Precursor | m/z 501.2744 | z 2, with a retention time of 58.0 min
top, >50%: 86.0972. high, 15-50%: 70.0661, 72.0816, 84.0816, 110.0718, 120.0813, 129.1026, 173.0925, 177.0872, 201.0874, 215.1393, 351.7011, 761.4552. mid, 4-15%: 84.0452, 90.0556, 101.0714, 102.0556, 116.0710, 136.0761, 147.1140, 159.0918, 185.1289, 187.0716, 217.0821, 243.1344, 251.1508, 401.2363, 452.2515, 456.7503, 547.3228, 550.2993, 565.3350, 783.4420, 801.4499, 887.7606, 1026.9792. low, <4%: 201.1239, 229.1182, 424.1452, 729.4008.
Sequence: AEVHLKFSA
P(correct): 99%
Intensity explained: 65%; Backbone bonds with an ion: 6 of 8; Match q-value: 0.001; Protein: Growth arrest-specific protein 7 (GAS7, O60861); Residues: 286-294; Order taken from the database: A1-E2, K6-F7
Annotated peaks: 90.0556 is y1+; 177.0872 is y2+; 452.2515 is y4+; 565.3350 is y5+; 351.7011 is y6++; 401.2363 is y7++; 201.0874 is b2+; 550.2993 is b5+; 456.7503 is b8++; 547.3228 is y5-H2O+; 173.0925 is a2+; 201.1239 is int. EV-CO; 229.1182 is int. EV; 251.1508 is int. HL; 72.0816 is imm. V; 84.0452 is imm. E-H2O; 84.0816 is imm. K-NH3; 86.0972 is imm. L/I; 102.0556 is imm. E; 110.0718 is imm. H; 120.0813 is imm. F

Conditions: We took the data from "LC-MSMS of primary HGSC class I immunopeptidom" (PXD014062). The sample was obtained from Homo sapiens. Survey of the MHC class I immunopeptidome of primary high-grade serous ovarian cancer tumors to find tumor-specific antigens, including those from non-exonic and aberrantly expressed sequences. Each tumor was analysed separately, with some tumors injected twice; there are no treatment or control groups. Conditions of this sample: material: ovarian tumor tissue; clinical group: high-grade serous ovarian carcinoma; extract: MHC class I immunoprecipitated peptides (W6/32). Proteolytic digestion was not part of the sample preparation. The mass spectrometer was Q Exactive HF.